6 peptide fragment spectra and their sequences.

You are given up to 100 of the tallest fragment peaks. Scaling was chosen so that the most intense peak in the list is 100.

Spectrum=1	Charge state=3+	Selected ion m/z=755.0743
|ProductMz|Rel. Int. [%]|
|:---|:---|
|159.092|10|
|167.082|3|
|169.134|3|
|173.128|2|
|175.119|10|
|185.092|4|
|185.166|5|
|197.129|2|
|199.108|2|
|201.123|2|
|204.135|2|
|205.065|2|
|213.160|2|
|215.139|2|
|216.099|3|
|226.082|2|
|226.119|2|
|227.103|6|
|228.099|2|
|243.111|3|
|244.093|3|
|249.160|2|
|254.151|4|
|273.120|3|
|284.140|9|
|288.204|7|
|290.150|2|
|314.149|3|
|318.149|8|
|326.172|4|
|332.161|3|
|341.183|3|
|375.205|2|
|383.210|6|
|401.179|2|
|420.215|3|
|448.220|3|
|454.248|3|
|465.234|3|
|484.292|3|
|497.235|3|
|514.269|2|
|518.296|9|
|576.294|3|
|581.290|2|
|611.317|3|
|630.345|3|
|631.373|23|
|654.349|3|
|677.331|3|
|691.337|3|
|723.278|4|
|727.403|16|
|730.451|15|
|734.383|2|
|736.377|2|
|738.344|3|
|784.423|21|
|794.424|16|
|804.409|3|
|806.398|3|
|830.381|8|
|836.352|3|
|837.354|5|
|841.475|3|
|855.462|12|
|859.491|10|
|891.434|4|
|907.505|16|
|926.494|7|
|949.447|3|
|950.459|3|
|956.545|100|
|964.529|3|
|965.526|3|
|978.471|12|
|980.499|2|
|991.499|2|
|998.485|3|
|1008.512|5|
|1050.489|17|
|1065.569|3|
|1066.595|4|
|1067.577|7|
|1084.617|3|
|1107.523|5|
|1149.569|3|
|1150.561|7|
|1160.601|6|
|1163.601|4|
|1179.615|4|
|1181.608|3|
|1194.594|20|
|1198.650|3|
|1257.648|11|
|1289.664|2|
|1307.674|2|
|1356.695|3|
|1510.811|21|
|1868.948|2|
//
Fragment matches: y1 +R at 175.119, y2 +I at 288.204, y4 +TE at 518.296, y5 +L at 631.373, y6 +V at 730.451, y7 +E at 859.491, y8 +P at 956.545, y9 +Q at 1084.617, y10 +N at 1198.650, y12 +GT at 1356.695, b4 at 484.292, b6 +FY at 794.424, b7 +I at 907.505, b7^2+ at 454.248, b8 +G at 964.529, b9 +T at 1065.569, b10 +N at 1179.615, b11 +Q at 1307.674, b11^2+ at 654.349, y7-H2O at 841.475, y9-H2O at 1066.595, y9-NH3 at 1067.577, y10-NH3 at 1181.608, b11-H2O at 1289.664, internal VL-CO at 185.166, internal LT-H2O at 197.129, internal PE-CO at 199.108, internal VL at 213.160, internal LT at 215.139, internal TN at 216.099, internal QP at 226.119, internal PE at 227.103, internal NQ at 243.111, internal GTN at 273.120, internal PEV at 326.172, internal QVF at 375.205, internal GTNQ at 401.179, b8 13C at 965.526
Possible sequences:
1. KQQVFYIGTNQPEVLTEIR (prob. 0.99)
Modifications: none
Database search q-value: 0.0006
Protein match: Quinone-dependent D-lactate dehydrogenase (dld, A0ABD0BRJ8)

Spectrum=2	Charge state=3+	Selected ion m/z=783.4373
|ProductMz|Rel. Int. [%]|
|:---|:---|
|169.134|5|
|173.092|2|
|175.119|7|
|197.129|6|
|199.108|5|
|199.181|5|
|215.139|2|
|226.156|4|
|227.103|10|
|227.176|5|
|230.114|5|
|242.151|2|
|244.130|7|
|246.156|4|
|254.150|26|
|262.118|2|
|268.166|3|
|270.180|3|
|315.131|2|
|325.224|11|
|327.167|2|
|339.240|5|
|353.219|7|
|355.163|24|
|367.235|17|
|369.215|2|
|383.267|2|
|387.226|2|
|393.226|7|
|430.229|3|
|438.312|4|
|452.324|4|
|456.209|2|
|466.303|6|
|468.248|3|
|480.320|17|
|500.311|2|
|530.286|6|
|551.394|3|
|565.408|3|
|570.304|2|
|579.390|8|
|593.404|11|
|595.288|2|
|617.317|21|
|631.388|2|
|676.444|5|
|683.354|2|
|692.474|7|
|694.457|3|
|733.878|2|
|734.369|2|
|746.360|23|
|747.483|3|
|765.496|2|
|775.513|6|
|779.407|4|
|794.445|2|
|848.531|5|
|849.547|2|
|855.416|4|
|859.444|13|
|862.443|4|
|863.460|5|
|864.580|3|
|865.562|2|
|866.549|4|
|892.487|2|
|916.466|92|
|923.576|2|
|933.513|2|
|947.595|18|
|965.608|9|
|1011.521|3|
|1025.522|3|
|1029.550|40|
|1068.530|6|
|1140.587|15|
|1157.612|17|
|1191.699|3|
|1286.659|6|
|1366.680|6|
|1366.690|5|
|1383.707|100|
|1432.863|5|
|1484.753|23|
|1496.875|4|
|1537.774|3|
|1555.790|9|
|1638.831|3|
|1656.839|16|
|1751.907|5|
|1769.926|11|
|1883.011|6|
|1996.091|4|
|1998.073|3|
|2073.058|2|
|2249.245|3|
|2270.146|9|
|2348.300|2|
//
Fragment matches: y1 +R at 175.119, y2 +A at 246.156, y3 +F at 393.226, y4 +H at 530.286, y5 +S at 617.317, y6 +E at 746.360, y7 +L at 859.444, y7^2+ at 430.229, y8 +G at 916.466, y9 +L at 1029.550, y10 +Q at 1157.612, y11 +E at 1286.659, y12 +P at 1383.707, y13 +T at 1484.753, y14 +A at 1555.790, y15 +T at 1656.839, y16 +L at 1769.926, y17 +L at 1883.011, y18 +L at 1996.091, y21 +PGV at 2249.245, b2 +VP at 197.129, b3 +G at 254.150, b4 +V at 353.219, b5 +L at 466.303, b6 +L at 579.390, b7 +L at 692.474, b10 +TAT at 965.608, b12 +PE at 1191.699, y10-NH3 at 1140.587, y10-H2O^2+ at 570.304, y12-NH3 at 1366.680, y12-H2O^2+ at 683.354, y13-H2O^2+ at 733.878, y13-NH3^2+ at 734.369, y14-H2O at 1537.774, y15-H2O at 1638.831, y16-H2O at 1751.907, b8-H2O at 775.513, b10-H2O at 947.595, a2 at 169.134, a3 at 226.156, a4 at 325.224, a5 at 438.312, a6 at 551.394, precursor at 2348.300, internal TA at 173.092, internal TP at 199.108, internal LL-CO at 199.181, internal LT at 215.139, internal PE at 227.103, internal LL at 227.176, internal QL at 242.151, internal GVL at 270.180, internal PEQ at 355.163, internal PGVL at 367.235, internal GVLL at 383.267, internal LTAT at 387.226, internal TPEQ at 456.209, internal PEQL at 468.248, internal PGVLL at 480.320, internal PGVLLL at 593.404
Possible sequences:
1. VPGVLLLTATPEQLGLESHFAR (prob. 0.99)
Modifications: none
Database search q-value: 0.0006
Protein match: RNA polymerase-associated protein RapA (rapA, A0A3R8Z3N8)

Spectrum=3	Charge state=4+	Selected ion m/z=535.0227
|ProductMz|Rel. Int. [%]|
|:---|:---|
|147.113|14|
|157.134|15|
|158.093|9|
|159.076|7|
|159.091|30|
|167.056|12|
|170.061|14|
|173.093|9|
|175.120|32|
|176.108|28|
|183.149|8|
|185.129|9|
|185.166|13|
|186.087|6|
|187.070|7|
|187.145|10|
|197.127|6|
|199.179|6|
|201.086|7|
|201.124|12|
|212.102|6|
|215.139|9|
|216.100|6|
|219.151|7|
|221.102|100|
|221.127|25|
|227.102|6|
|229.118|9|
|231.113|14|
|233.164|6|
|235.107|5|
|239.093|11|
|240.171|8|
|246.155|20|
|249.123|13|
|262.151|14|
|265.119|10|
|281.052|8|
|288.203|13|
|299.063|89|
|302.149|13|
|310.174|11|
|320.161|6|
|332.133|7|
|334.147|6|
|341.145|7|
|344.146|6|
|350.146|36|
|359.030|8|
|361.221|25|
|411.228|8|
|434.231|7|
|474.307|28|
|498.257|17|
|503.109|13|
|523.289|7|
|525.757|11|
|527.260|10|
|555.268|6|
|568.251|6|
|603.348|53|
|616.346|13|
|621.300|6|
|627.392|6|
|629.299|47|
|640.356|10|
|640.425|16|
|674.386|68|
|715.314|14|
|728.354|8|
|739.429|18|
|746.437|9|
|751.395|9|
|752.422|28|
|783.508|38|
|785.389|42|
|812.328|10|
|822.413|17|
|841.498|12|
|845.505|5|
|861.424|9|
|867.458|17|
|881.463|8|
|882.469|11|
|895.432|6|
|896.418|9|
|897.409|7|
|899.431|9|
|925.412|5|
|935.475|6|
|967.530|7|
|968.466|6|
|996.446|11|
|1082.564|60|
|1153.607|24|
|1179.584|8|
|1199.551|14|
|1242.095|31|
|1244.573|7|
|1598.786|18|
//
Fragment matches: y1 +K at 147.113, y2 +Y at 310.174, y3 +T at 411.228, y4 +S at 498.257, y5 +M at 629.299, y7 +GV at 785.389, b5 at 640.356, b6 +V at 739.429, b8 +VE at 967.530, b9 +D at 1082.564, b10 +A at 1153.607, y8-H2O at 895.432, y8-NH3 at 896.418
Possible sequences:
1. KHNLFVVEDAAQGVMSTYK (prob. 0.99)
Modifications: none
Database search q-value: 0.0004

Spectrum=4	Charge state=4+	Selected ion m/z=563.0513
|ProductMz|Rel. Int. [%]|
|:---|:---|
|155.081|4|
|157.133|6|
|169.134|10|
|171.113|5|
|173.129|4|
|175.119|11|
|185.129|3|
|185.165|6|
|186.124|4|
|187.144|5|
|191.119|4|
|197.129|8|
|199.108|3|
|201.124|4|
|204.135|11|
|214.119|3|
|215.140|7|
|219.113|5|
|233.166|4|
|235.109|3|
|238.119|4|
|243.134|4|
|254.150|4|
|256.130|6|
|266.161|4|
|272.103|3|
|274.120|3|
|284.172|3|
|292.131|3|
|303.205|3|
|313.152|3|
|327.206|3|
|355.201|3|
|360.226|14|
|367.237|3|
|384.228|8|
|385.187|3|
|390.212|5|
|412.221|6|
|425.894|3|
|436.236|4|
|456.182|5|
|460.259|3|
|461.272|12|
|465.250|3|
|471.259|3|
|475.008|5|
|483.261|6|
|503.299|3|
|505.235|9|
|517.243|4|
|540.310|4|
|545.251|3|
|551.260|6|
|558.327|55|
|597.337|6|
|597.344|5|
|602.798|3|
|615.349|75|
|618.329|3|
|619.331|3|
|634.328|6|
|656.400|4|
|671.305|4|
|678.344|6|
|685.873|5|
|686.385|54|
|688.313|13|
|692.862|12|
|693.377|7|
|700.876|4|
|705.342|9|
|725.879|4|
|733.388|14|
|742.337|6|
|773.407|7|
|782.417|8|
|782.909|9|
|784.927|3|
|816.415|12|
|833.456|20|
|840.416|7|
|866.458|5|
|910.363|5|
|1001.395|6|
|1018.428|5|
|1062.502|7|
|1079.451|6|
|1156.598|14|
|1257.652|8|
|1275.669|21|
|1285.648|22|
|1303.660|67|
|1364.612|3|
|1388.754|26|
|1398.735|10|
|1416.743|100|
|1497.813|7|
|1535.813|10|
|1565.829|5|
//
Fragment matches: y2 +GK at 204.135, y3 +V at 303.205, y4 +G at 360.226, y5 +T at 461.272, y6 +P at 558.327, y7 +G at 615.349, y8 +A at 686.385, y9 +F at 833.456, y13^2+ at 619.331, b5 at 436.236, b6 +D at 551.260, b7 +H at 688.313, b8 +K at 816.415, b12 at 1156.598, b13 +F at 1303.660, b14 +L at 1416.743, b15^2+ +F at 782.417, y2-H2O at 186.124, y7-H2O at 597.337, b13-H2O at 1285.648, b14-H2O at 1398.735, b15-H2O^2+ at 773.407, a13 at 1275.669, a14 at 1388.754, internal GP at 155.081, internal PV-CO at 169.134, internal GL at 171.113, internal FA-CO at 191.119, internal PV at 197.129, internal PT at 199.108, internal GVG at 214.119, internal FA at 219.113, internal SF at 235.109, internal GPT-H2O at 238.119, internal PVG at 254.150, internal GPT at 256.130, internal HK at 266.161, internal GSF-H2O at 274.120, internal GSF at 292.131, internal GPTG at 313.152, internal PTGV at 355.201, internal PTGVG at 412.221
Possible sequences:
1. AGLGHDHKPVGSFLFAGPTGVGK (prob. 0.99)
Modifications: none
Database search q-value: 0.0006

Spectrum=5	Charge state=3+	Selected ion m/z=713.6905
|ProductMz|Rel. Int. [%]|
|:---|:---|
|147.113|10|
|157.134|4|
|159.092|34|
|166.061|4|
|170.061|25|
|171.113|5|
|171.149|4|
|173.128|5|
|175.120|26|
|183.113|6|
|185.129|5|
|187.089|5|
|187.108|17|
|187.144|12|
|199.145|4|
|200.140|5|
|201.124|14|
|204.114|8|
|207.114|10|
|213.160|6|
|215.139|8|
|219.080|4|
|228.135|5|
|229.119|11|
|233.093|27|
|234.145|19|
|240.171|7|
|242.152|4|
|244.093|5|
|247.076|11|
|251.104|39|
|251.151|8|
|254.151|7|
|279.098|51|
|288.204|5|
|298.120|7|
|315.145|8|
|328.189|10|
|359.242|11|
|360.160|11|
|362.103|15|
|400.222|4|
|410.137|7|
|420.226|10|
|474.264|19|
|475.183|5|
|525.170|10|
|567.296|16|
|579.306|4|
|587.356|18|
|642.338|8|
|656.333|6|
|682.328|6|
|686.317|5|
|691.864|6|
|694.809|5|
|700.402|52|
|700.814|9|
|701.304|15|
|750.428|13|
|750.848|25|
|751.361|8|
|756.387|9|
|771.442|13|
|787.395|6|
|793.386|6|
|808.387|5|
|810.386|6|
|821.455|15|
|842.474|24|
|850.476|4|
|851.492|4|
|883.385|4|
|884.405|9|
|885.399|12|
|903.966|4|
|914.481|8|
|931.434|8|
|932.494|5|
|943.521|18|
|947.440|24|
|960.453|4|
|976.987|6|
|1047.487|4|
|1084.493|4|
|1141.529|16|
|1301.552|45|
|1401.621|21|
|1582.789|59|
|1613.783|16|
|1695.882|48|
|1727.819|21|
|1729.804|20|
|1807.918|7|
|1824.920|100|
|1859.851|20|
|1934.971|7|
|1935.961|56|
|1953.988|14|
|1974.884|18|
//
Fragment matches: y1 +R at 175.120, y2 +L at 288.204, y6^2+ at 400.222, y10^2+ at 656.333, y11^2+ +A at 691.864, y12^2+ +E at 756.387, y13 +A at 1582.789, y14 +I at 1695.882, y15 +E at 1824.920, y16^2+ +Q at 976.987, b2 +WQ at 315.145, y15-NH3 at 1807.918, y15-H2O^2+ at 903.966, y16-H2O at 1934.971, y16-NH3 at 1935.961, b2-NH3 at 298.120, b7-H2O at 810.386, W immonium at 159.092
Possible sequences:
1. WQEIAEANNQRPPMWLR (prob. 0.99)
Modifications: none
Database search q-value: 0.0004
Protein match: Ribosomal RNA small subunit methyltransferase B (rsmB, A0A7H8UC90)

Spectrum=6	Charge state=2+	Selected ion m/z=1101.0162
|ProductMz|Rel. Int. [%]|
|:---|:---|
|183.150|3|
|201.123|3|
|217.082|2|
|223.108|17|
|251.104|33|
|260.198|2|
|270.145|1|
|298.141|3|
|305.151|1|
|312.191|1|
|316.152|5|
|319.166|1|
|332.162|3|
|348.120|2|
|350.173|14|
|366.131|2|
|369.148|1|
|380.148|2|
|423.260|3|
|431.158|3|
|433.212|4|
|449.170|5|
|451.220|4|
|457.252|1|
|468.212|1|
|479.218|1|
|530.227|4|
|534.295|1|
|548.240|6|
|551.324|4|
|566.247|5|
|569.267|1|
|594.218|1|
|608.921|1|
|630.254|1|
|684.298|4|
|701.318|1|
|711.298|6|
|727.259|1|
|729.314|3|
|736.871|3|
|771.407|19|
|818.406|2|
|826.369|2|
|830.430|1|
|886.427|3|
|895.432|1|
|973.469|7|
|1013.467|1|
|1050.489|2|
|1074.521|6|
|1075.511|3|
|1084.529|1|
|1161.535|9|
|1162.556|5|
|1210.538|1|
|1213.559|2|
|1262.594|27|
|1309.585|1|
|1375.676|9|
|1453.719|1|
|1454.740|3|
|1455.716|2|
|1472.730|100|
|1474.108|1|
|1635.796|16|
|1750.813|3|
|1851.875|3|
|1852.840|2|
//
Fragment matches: y2 +LK at 260.198, y3 +Y at 423.260, y4 +Q at 551.324, y6 +GY at 771.407, y7 +D at 886.427, y8 +S at 973.469, y9 +T at 1074.521, y10 +S at 1161.535, y11 +T at 1262.594, y12 +I at 1375.676, y13 +P at 1472.730, y13^2+ at 736.871, y14 +Y at 1635.796, y14^2+ at 818.406, y15 +D at 1750.813, y16 +T at 1851.875, b2 +SY at 251.104, b3 +V at 350.173, b4 +T at 451.220, b5 +D at 566.247, b6 +Y at 729.314, b7 +P at 826.369, y4-NH3 at 534.295, y13-H2O at 1454.740, y13-NH3 at 1455.716, b3-H2O at 332.162, b4-H2O at 433.212, b5-H2O at 548.240, b6-H2O at 711.298, a2 at 223.108, a6 at 701.318, internal VT at 201.123, internal TD at 217.082, internal VTD-H2O at 298.141, internal PIT at 312.191, internal VTD at 316.152, internal TDY at 380.148, internal YVTD at 479.218
Possible sequences:
1. SYVTDYPITSTSDGYQYLK (prob. 0.99)
Modifications: none
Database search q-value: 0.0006
Protein match: Type 1 fimbrin D-mannose specific adhesin FimH (fimH, A0A7H8UJT2)

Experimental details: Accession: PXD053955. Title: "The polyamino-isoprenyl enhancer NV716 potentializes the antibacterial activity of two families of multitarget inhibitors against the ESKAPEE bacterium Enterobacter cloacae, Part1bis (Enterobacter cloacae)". Species sampled: Enterobacter cloacae. Digestion of the proteins employed trypsin. Instrument = Q Exactive Plus. Where isotope peaks gave a fragment's charge, it was converted to its singly charged m/z.